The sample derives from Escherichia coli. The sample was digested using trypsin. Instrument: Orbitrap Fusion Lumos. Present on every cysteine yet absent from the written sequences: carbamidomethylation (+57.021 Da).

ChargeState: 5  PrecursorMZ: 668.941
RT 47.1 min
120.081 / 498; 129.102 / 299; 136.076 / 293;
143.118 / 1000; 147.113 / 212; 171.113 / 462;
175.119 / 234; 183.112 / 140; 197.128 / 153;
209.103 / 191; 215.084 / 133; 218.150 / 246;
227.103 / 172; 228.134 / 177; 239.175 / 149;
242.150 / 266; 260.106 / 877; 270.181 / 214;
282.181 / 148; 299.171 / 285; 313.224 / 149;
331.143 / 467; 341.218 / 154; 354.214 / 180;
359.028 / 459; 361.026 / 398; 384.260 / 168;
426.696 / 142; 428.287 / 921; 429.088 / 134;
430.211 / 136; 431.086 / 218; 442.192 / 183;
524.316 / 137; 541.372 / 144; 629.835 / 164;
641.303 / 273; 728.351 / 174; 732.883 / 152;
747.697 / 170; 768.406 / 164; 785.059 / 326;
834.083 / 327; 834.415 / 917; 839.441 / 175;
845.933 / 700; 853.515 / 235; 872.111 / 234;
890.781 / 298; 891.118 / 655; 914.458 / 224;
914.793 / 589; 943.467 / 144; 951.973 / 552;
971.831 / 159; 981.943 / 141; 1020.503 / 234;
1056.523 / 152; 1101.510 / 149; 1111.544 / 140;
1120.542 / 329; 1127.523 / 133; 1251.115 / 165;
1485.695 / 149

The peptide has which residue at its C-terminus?
K, that is, lysine.

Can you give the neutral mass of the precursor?
Evaluating 5 × (m/z − 1.00728) gives 3339.669 Da.

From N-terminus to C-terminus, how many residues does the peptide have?
A total of 33 residues.

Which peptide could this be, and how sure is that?
AGMAVGLAGLFIEAHPDPEHAKCDGPSALPLAK
Est. probability: 0.99
Not ruled out: nothing close

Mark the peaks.
int(AV-CO) at 143.118 | y4+ at 428.287 | y23+++ 13C at 834.415 | b3+ at 260.106 | y16++ at 845.933 | y25+++ 13C at 891.118 | y26+++ 13C at 914.793 | y18++ at 951.973 | imm. F at 120.081 | b4+ at 331.143 | int(AV) at 171.113 | y21++ at 1120.542 | y23+++ at 834.083 | y22+++ at 785.059 | y1-H2O+ at 129.102 | y25+++ at 890.781 | int(GLAG) at 299.171 | int(GLA) at 242.150 | y2+ at 218.150 | y9+ at 853.515 | y19++ at 1020.503 | y26+++ at 914.458 | int(VGL) at 270.181 | y1+ at 147.113 | int(AH) at 209.103 | int(AVG) at 228.134 | int(PE) at 227.103 | b16++ at 768.406 | y7-H2O++ at 341.218 | y14++ at 732.883 | y3-H2O+ at 313.224 | int(ALP) at 282.181 | y5+ at 541.372 | y18-NH3++ at 943.467 | y11-NH3+ at 1111.544 | b5+ at 430.211